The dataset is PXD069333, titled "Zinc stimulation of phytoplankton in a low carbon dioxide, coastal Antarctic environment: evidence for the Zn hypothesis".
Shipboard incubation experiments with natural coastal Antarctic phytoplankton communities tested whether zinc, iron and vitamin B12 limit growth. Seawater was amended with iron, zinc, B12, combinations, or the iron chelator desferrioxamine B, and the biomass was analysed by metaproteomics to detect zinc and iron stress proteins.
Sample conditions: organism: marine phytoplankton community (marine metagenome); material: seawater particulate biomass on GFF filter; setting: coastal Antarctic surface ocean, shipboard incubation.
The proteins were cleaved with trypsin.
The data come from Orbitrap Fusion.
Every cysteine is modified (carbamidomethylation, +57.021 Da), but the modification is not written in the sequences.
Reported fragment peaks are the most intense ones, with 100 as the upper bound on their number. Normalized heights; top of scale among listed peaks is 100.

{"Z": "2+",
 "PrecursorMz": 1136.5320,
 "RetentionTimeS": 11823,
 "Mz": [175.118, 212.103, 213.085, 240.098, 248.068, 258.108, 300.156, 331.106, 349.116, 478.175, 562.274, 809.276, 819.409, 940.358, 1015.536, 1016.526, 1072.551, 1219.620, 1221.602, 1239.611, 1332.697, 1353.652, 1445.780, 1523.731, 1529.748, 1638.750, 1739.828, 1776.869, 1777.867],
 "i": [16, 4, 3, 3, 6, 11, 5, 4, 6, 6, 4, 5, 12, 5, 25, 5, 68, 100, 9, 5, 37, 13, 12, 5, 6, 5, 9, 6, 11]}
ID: SCTFSDELIFGPVGSLSGGWR
Confidence in the match: high, 90%
Mods: only the fixed ones
Theoretical neutral mass: 2271.0630 Da
Share of listed intensity explained: 79%
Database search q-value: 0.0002
Precursor neutral mass: 2271.049 Da
Assignments: 175.118: y1, 248.068: b2, 331.106: b3-H2O, 349.116: b3, 478.175: b4-H2O, 562.274: y5, 809.276: b7-H2O, 819.409: y8, 940.358: b8, 1015.536: y10, 1072.551: y11, 1219.620: y12, 1332.697: y13, 1445.780: y14, 1776.869: y17, 1777.867: y17 13C